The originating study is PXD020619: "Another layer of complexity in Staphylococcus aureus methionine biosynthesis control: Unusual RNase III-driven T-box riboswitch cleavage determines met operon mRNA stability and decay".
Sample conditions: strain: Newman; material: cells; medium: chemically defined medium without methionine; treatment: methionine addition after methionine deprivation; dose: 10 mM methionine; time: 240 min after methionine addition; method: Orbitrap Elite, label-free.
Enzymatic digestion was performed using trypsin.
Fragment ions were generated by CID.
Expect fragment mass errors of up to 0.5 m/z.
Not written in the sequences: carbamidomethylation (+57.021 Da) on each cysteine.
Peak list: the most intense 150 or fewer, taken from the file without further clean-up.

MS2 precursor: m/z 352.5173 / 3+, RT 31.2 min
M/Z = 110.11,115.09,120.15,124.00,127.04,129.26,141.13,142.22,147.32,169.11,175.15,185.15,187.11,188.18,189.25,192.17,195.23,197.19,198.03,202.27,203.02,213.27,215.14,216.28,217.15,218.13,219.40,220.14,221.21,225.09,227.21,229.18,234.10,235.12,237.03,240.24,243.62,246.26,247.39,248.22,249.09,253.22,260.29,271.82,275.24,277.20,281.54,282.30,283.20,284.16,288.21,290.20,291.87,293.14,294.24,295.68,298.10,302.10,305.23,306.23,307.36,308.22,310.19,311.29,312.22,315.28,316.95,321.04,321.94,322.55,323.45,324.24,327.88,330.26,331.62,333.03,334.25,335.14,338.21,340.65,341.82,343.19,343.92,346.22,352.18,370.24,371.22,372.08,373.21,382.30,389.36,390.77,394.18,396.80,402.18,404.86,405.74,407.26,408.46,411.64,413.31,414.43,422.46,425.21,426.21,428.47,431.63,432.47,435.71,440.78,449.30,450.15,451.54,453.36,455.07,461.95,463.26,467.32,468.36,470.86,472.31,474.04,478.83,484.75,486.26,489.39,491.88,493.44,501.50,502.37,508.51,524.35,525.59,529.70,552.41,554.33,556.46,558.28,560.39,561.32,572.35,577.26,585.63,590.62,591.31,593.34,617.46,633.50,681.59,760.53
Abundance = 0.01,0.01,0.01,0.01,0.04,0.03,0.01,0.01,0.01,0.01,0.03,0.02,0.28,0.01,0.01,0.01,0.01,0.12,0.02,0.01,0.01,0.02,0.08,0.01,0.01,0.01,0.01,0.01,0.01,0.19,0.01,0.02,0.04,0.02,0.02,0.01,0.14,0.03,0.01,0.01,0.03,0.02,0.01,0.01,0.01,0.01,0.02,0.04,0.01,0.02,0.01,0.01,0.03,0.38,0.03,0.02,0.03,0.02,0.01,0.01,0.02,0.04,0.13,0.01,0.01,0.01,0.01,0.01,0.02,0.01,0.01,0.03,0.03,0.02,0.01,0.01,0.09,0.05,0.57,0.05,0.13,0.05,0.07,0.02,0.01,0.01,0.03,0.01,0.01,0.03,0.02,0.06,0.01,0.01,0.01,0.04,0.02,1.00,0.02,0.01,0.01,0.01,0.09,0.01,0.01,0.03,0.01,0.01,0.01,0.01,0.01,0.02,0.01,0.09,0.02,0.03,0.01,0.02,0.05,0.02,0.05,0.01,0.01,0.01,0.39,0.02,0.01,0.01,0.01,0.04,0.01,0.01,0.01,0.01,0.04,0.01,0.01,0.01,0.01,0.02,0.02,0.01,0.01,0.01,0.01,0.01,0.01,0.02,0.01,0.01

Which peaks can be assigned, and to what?
y7++ 407.26, b3-H2O 338.21, y4 486.26, y5++ 293.14, b2-H2O 225.09, y4++ 243.62, y6-H2O++ 341.82, b6-H2O++ 334.25, b4-H2O 453.36, a2 215.14, y2 234.10, y3 371.22, y3 13C 372.08

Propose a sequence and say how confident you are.
EIIDVDHSK - 99%

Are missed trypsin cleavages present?
Missed cleavages: none.